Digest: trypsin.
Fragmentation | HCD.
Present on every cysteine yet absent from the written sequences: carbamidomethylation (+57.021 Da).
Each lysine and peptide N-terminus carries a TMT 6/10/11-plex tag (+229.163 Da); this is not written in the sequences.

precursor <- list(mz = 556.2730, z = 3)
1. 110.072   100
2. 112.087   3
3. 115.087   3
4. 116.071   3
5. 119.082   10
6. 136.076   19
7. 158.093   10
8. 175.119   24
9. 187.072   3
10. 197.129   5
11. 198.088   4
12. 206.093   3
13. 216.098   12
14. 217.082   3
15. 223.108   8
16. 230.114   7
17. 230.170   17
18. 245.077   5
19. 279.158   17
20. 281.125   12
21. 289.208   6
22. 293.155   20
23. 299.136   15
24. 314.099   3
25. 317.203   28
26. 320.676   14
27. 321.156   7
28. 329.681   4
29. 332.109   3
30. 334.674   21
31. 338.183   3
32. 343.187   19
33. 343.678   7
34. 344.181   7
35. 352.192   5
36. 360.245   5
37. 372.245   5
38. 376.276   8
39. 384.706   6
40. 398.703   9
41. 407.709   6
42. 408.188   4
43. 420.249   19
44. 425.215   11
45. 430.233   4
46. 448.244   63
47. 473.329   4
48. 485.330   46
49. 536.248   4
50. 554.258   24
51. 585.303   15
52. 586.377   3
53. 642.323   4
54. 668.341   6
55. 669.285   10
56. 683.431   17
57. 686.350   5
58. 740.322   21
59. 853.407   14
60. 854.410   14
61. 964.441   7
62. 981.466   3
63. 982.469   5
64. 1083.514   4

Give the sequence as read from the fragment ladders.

In neutral form, the 3+ precursor at m/z 556.2730 has a mass of 1665.797 Da.

y series, read from the C-terminus, starting from water plus a proton (19.018):
y1 175.119: +156.101 = R
y2 338.183: +163.064 = Y
y3 425.215: +87.032 = S
y4 554.258: +129.043 = E
y5 669.285: +115.027 = D
y6 740.322: +71.037 = A
y7 853.407: +113.085 = L/I
y8 981.466: +128.059 = Q
From the last y ion up to MH+: 685.34 = a stretch of undetermined residues

b ladder, read from the N-terminal end, beginning with a proton (1.007):
b1 317.203: +316.196 = S with the terminal +229.16
b2 448.244: +131.041 = M
b3 585.303: +137.059 = H
b4 686.350: +101.047 = T

The matching sequence is SMHTQLADESYR, which has a calculated mass of 1665.798 Da. The masses do not tell L from I, so that choice is not read from the ladders.

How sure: 0.99
Peak labels:
ion	m/z
immonium H	110.072
immonium R-NH3	112.087
immonium Y	136.076
y1-NH3	158.093
y1	175.119
int. AD	187.072
int. ES	217.082
int. TQ	230.114
cleaved tag	230.170
int. DE	245.077
a1	289.208
b3++	293.155
int. DES-H2O	314.099
b1	317.203
y2-NH3	321.156
int. DES	332.109
b4-H2O++	334.674
y2	338.183
b4++	343.678
b5-H2O++	398.703
b5++	407.709
y3-NH3	408.188
a2	420.249
y3	425.215
b2-H2O	430.233
b2	448.244
y4-H2O	536.248
y4	554.258
b3	585.303
b4-H2O	668.341
y5	669.285
b4	686.350
y6	740.322
y7	853.407
y7 13C	854.410
y8-NH3	964.441
y8	981.466